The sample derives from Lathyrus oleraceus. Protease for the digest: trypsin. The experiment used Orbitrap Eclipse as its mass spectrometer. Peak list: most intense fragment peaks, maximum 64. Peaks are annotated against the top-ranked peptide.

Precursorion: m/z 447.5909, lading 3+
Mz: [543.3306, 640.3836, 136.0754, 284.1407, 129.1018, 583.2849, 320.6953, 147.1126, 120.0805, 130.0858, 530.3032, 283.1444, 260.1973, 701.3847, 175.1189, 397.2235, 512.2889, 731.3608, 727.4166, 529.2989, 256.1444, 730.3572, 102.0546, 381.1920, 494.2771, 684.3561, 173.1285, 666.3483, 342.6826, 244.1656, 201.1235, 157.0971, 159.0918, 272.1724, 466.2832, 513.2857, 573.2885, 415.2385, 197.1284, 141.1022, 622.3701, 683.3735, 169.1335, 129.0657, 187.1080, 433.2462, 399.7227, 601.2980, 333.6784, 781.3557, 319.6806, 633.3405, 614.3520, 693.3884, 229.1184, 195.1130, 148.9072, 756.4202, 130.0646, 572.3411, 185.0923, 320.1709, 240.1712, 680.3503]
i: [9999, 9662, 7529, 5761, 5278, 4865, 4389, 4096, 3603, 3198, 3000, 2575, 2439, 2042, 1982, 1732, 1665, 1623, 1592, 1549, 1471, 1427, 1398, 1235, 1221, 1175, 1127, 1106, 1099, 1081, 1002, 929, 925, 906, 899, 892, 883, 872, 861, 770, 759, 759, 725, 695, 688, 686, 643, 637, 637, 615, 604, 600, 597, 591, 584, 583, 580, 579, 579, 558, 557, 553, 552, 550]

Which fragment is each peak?
102.0546 = E immonium, 129.1018 = b2++, 130.0858 = y1-NH3+, 147.1126 = y1+, 157.0971 = internal SP-CO, 159.0918 = W immonium, 185.0923 = internal SP, 195.1130 = internal PP, 201.1235 = internal VE-CO, 229.1184 = internal VE, 240.1712 = b2-NH3+, 256.1444 = internal PW-CO, 260.1973 = y2+, 272.1724 = y4++, 284.1407 = internal PW, 320.6953 = y5++, 342.6826 = b6-NH3++, 381.1920 = internal PPW, 397.2235 = internal PWI, 399.7227 = b7++, 494.2771 = internal PPWI, 543.3306 = y4+, 614.3520 = b5+, 640.3836 = y5+, 683.3735 = b6-H2O+, 684.3561 = b6-NH3+, 701.3847 = b6+, 727.4166 = y6+

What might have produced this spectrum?
KKVEESPPWIK (99%)